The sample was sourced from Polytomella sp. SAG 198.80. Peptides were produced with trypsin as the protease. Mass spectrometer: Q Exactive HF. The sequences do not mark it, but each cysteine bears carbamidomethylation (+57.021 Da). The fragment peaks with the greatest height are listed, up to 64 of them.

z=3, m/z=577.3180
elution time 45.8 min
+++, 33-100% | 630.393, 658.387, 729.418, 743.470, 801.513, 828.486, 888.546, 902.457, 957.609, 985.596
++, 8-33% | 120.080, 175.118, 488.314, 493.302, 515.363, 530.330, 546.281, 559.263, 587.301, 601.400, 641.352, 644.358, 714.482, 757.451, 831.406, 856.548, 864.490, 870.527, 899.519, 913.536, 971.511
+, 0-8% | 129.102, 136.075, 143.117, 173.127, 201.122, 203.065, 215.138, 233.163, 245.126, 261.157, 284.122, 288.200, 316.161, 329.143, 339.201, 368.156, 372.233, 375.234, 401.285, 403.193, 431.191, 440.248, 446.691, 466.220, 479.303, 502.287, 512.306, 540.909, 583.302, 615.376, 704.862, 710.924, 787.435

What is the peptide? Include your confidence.
TDKLEPFAVAQEIIR, 99%

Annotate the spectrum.
729.42 y(6)+, 902.46 b(8)+, 828.49 y(7)+, 658.39 y(5)+, 899.52 y(8)+, 530.33 y(4)+, 757.45 y(13)++, 120.08 immonium F, 831.41 b(7)+, 587.30 b(5)+, 641.35 y(5)-NH3+, 175.12 y(1)+, 401.29 y(3)+, 316.16 internal PFA, 440.25 b(4)-H2O+, 512.31 y(4)-H2O+, 288.20 y(2)+, 329.14 internal AQE

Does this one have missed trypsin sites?
Number missed: 1, directly after K3.